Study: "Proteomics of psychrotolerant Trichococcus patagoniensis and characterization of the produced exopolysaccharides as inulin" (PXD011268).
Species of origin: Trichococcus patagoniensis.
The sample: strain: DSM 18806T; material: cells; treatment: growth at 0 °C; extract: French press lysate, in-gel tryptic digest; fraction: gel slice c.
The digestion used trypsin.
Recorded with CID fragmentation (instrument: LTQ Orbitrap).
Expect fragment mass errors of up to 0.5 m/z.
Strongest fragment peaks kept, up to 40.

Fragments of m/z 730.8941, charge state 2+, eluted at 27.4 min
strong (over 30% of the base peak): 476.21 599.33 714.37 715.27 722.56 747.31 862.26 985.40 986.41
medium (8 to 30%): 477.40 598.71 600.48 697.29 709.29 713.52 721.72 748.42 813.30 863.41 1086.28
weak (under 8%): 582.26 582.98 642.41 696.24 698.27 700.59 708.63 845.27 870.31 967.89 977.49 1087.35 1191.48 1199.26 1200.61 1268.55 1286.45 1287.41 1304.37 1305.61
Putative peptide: RLTIDDVGDTISR (0.99)
Modifications: none
Elemental formula: C60H105N19O23
Theoretical neutral mass: 1459.7631 Da
Explained intensity: 81%
Backbone bonds with an ion: 9 of 12
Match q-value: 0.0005
Protein: ATP-dependent 6-phosphofructokinase (pfkA, A0A2T5ILH8)
Location: 51-63
Species: Trichococcus patagoniensis
Observed mass: 1459.774 Da
Order not shown by the fragments: T3-I4, I11-R13
What each peak is: b_9 985.40, b_6 714.37, y_7 747.31, y_4 476.21, b_5 599.33, y_8 862.26, b_9 isotope 986.41, b_6 isotope 715.27, precursor-H2O^2+ 721.72, y_7 isotope 748.42, y_8 isotope 863.41, y_4 isotope 477.40, b_10 1086.28, b_5 isotope 600.48, b_6-NH3 697.29, b_7 813.30, b_5-NH3 582.26, y_12 1304.37, b_12-H2O 1268.55, y_9 977.49, b_6-H2O 696.24, y_8-NH3 845.27, b_10 isotope 1087.35, b_8 870.31, y_11 1191.48